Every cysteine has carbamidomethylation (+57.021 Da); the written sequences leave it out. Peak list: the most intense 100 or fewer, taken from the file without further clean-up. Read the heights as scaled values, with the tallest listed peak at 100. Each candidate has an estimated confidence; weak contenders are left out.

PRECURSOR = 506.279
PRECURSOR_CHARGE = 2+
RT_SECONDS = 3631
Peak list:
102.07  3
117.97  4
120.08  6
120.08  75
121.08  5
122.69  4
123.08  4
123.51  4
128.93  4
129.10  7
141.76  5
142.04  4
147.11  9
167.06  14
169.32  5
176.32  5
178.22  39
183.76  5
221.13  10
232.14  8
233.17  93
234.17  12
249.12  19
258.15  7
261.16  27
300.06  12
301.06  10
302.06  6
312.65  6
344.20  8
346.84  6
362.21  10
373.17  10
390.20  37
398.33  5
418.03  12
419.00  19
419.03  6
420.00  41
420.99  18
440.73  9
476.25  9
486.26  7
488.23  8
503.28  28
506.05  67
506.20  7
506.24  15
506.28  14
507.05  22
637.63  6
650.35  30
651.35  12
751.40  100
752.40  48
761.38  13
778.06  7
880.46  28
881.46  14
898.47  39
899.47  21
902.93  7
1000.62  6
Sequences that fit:
1) IFTFLNEK [almost certain]
Chemical formula: C49H74N10O13
Calculated mass: 1010.5437 Da
Share of listed intensity explained: 63%
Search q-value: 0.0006
Protein match: CFAP65-like ninth Ig-like domain-containing protein (PBANKA_0925700, A0A509AQ06)
Protein's organism: Plasmodium berghei
Order not fixed by the main ion series: N6-E7
Matched peaks: 120.08: imm(F), 121.08: imm(F) M+1, 129.10: y1-H2O+, 147.11: y1+, 221.13: internal FT-CO, 233.17: a2+, 234.17: a2+ M+1, 249.12: internal FT, 258.15: y2-H2O+, 261.16: b2+, 344.20: b3-H2O+, 362.21: b3+, 373.17: y3-NH3+, 390.20: y3+, 440.73: y7-H2O++, 476.25: internal TFLN, 486.26: y4-NH3+, 503.28: y4+, 506.28: precursor++, 650.35: y5+, 651.35: y5+ M+1, 751.40: y6+, 752.40: y6+ M+1, 880.46: y7-H2O+, 881.46: y7-H2O+ M+1, 898.47: y7+, 899.47: y7+ M+1

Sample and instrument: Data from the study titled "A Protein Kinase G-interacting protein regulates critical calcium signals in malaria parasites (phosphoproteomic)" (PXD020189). Source organism: Plasmodium berghei ANKA. The study examines how the cGMP-dependent protein kinase PKG controls calcium signals in malaria parasites through its partner protein ICM1. Phosphoproteomic analysis in Plasmodium berghei gametocytes maps a densely phosphorylated ICM1 region whose phosphorylation depends on PKG activity. Recorded for this sample: strain: ANKA. Digestion was done with trypsin. Spectrometer: Orbitrap Fusion Lumos.